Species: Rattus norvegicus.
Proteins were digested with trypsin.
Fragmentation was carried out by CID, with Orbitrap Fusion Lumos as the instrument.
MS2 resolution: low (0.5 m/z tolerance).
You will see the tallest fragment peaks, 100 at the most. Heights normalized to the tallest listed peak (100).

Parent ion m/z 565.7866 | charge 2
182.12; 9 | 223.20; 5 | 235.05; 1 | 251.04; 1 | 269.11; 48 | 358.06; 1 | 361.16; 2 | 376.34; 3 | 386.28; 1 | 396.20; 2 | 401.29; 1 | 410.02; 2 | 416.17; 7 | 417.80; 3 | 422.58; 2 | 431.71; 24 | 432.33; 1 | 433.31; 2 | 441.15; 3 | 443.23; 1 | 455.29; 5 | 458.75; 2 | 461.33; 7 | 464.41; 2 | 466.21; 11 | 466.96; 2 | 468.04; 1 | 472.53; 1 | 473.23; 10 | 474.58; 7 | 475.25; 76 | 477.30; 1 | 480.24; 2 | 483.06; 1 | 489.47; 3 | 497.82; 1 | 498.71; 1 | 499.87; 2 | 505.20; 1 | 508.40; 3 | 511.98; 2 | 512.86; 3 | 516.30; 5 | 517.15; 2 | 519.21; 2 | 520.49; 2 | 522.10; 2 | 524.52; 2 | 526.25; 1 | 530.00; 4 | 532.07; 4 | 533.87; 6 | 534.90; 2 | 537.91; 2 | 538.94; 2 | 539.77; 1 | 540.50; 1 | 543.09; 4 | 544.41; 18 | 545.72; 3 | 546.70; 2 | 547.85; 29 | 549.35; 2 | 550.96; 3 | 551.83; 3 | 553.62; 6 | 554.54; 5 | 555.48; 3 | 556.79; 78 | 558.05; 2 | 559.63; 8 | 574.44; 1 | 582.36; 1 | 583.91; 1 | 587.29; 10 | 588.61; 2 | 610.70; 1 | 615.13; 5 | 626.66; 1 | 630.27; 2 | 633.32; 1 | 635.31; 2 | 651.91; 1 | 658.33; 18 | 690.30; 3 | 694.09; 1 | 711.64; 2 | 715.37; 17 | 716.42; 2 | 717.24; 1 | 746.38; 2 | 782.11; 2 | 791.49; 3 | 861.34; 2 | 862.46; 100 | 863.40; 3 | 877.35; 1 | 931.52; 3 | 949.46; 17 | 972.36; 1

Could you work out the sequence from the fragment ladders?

Precursor neutral mass is 1129.559 Da (m/z 565.7866, charge state 2+).

y series, C-terminal end first, starting from the mass of water plus a proton (19.018):
y1 182.12: +163.10 = Y
y2 269.11: +86.99 = S
y3 416.17: +147.06 = F
y4 473.23: +57.06 = G
y5 544.41: +71.18 = A
Beyond the last y ion, up to the whole peptide (MH+): 586.16 = perhaps K(+229.16), after taking off the terminal +229.16

Series: b; read from: N-terminus; start: a proton (1.007):
b(n) 516.30: +515.29 = residues not identified by this step
b(n) 587.29: +70.99 = A
b(n) 658.33: +71.04 = A
b(n) 715.37: +57.04 = G
b(n) 862.46: +147.09 = F
b(n) 949.46: +87.00 = S
Delta mass, final b ion to full peptide (MH+ minus water): 163.10 = Y

That gives {515.29}AAGFSY; these steps do not settle the rest.

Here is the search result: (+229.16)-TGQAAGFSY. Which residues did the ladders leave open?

515.29 = (+229.16)-TGQ (calculated 515.291)
Calculated mass 1129.561 Da; observed 1129.559 Da.

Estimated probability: 99%
Fragment annotation:
182.12: y1
269.11: y2
416.17: y3
473.23: y4
544.41: y5
516.30: b3
587.29: b4
658.33: b5
715.37: b6
862.46: b7
949.46: b8
931.52: b8-H2O
556.79: p-H2O++
517.15: b3 isotope
716.42: b6 isotope
863.40: b7 isotope